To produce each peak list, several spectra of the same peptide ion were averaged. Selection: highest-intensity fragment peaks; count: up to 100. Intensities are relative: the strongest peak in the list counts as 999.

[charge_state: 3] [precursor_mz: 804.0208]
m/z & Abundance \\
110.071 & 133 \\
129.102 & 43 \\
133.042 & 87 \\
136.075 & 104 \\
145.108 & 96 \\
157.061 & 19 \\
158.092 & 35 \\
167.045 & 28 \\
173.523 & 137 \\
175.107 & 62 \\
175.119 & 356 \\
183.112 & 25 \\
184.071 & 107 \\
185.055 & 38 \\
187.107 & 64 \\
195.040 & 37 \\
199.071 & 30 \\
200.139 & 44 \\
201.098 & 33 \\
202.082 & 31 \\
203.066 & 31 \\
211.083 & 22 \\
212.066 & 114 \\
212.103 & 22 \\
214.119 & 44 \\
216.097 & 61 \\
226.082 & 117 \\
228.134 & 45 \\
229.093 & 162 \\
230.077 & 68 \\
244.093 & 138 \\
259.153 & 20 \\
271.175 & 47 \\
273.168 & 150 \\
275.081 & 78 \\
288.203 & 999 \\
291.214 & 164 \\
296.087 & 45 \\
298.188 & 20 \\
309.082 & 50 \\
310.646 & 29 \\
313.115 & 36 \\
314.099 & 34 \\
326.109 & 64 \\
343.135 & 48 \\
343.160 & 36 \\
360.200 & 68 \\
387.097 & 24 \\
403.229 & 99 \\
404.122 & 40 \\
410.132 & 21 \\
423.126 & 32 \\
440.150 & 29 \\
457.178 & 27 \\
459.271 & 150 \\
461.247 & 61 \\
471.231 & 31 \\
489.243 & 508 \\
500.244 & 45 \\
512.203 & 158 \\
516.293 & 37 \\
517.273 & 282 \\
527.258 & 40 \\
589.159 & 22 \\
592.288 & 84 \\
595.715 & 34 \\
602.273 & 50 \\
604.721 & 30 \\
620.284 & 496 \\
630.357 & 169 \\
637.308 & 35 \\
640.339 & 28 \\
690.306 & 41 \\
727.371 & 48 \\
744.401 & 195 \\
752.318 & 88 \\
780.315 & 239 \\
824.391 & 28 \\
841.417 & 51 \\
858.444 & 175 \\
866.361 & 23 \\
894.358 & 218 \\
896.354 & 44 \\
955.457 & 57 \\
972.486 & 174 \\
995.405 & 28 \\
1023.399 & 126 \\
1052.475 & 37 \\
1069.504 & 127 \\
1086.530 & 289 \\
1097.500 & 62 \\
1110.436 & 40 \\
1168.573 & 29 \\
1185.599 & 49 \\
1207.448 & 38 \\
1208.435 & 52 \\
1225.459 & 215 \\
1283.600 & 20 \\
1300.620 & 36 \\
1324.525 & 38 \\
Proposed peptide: (itraq4)-QSEMC(cam)NESDVNNNNINDIR [99%]
Modified residues: an iTRAQ 4-plex tag on the N-terminus and carbamidomethylation on C5
Formula: C90[13C]3H152N31[15N]O39S2
Calculated monoisotopic mass: 2409.0407 Da
Explained intensity: 76%
Backbone bonds with an ion: 18 of 18
Stretches of unproven order: none
Explained peaks: 133.042 = immonium C(cam); 145.108 = whole tag; 158.092 = y1-NH3; 175.119 = y1; 185.055 = int(SD-H2O); 200.139 = int(NI-CO); 201.098 = int(NN-CO); 202.082 = int(ND-CO); 203.066 = int(SD); 214.119 = int(VN); 216.097 = int(NE-CO); 226.082 = int(NE-H2O); 228.134 = int(NI); 229.093 = int(NN); 230.077 = int(ND); 244.093 = int(NE); 271.175 = y2-NH3; 273.168 = b1; 275.081 = int(C(cam)N); 288.203 = y2; 343.135 = int(NNN); 343.160 = int(IND); 360.200 = b2; 403.229 = y3; 404.122 = int(C(cam)NE); 457.178 = int(NNNN); 461.247 = a3; 471.231 = b3-H2O; 489.243 = b3; 500.244 = y4-NH3; 517.273 = y4; 592.288 = a4; 602.273 = b4-H2O; 620.284 = b4; 630.357 = y5; 727.371 = y6-NH3; 744.401 = y6; 752.318 = a5; 780.315 = b5; 841.417 = y7-NH3; 858.444 = y7; 866.361 = a6; 894.358 = b6; 955.457 = y8-NH3; 972.486 = y8; 995.405 = a7; 1023.399 = b7; 1069.504 = y9-NH3; 1086.530 = y9; 1110.436 = b8; 1168.573 = y10-NH3; 1185.599 = y10; 1207.448 = b9-H2O; 1208.435 = b9-NH3; 1225.459 = b9; 1283.600 = y11-NH3; 1300.620 = y11; 1324.525 = b10

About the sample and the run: The sample was sourced from Plasmodium falciparum. Fragmentation by HCD.